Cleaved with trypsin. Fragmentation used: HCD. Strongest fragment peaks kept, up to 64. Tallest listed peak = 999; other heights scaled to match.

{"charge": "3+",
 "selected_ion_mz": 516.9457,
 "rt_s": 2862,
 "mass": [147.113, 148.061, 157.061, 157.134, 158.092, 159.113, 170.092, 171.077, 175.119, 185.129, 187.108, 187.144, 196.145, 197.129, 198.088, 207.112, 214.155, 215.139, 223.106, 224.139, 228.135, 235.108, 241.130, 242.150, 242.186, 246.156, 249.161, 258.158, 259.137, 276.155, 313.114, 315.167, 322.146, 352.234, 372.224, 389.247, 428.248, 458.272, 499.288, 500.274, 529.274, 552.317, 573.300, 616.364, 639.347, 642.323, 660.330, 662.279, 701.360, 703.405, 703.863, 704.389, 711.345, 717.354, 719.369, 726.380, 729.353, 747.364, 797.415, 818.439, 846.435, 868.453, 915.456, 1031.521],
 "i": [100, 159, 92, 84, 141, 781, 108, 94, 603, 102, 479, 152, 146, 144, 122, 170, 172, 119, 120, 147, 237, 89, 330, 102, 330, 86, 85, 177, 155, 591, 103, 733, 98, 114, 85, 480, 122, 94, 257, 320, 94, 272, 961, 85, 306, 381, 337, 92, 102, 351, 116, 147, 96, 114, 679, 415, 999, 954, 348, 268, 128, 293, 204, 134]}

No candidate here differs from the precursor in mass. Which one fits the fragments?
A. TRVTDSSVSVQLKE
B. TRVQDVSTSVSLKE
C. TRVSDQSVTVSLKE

A; TRVTDSSVSVQLKE.

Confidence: 99%
Peak annotations:
729.353,b7-H2O
573.300,b5
747.364,b7
159.113,internal SV-CO
315.167,internal SVQ
719.369,a7
276.155,y2
389.247,y3
187.108,internal SV
642.323,b6-H2O
703.405,y6
660.330,b6
241.130,b2-NH3
242.186,internal LK
500.274,y4-NH3
818.439,a8
499.288,y4-H2O
228.135,internal VQ
915.456,b9-H2O
258.158,b2
214.155,internal QL-CO
148.061,y1
846.435,b8
428.248,internal SVQL
242.150,internal QL
458.272,b4
616.364,y5
Apparently also in the isolation window: YAASSYLTR/2 at m/z 516.26, with y1 175.119, b2 235.108, y4 552.317, y5 639.347, y6 726.380, y7 797.415, y8 868.453